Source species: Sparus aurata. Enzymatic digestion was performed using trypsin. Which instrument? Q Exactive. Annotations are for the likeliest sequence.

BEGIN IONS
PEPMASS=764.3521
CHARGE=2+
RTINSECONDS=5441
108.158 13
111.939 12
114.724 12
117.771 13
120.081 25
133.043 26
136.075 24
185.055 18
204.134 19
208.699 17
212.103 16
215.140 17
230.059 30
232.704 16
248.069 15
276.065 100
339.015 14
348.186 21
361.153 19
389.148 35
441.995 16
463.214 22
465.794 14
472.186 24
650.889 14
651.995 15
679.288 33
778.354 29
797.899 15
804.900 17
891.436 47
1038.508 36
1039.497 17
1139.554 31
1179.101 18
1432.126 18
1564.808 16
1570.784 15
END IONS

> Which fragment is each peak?
204.134 y2 +GK
348.186 y4 +GS
463.214 y5 +D
679.288 y7 +SE
778.354 y8 +V
891.436 y9 +L
1038.508 y10 +F
1139.554 y11 +T
276.065 b2 +C[Carbamidomethyl]D
389.148 b3 +I
472.186 b4-H2O
133.043 a1
248.069 a2
361.153 a3
215.140 internal-IT
120.081 F immonium

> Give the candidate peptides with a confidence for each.
1. C[Carbamidomethyl]DITFLVSEDGSGK	0.99

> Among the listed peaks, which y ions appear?
y2, y4, y5, y7, y8, y9, y10 and y11.

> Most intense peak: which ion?
The m/z 276.065 peak is b2, meaning the first 2 residues (CD), charge 1+.

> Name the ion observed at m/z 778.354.
The peak at m/z 778.354 is the ion y8, which here means the last 8 residues (VSEDGSGK), charge 1+.

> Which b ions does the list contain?
b2 and b3.